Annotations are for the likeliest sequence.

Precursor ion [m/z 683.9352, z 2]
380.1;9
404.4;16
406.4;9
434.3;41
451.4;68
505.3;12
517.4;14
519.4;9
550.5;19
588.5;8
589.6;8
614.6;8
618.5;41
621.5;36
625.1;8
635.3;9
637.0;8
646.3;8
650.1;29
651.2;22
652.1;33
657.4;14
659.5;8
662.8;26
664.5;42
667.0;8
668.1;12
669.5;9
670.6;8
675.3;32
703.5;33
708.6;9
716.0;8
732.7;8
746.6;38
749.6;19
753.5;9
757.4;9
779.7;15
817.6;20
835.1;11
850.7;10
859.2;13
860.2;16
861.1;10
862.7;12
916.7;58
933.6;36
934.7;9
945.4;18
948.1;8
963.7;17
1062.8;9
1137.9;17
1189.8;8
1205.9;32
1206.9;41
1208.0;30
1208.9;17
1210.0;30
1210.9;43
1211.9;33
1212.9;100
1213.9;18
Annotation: a(1) = 406.4; b(1) = 434.3; y(1) = 451.4; b(2) = 505.3; y(2) = 550.5; b(3) = 618.5; y(3) = 621.5; prec-H2O++ = 675.3; b(4) = 746.6; y(4) = 749.6; b(5) = 817.6; y(5) = 862.7; b(6) = 916.7; y(6) = 933.6; y(6) isotope = 934.7
Call: [TMTpro]-EALQAVK[TMTpro]
Estimated confidence: moderate
Alternatives: [TMTpro]-EAIQAVK[TMTpro] (very low)
Measured neutral mass: 1365.856 Da

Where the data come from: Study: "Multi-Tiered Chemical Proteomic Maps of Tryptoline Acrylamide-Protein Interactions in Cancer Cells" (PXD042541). The material is from Homo sapiens. Sample conditions: strain: Ramos; material: cells. Proteolysis: trypsin. Tandem mass spectra were obtained by CID. Expect fragment mass errors of up to 0.5 m/z.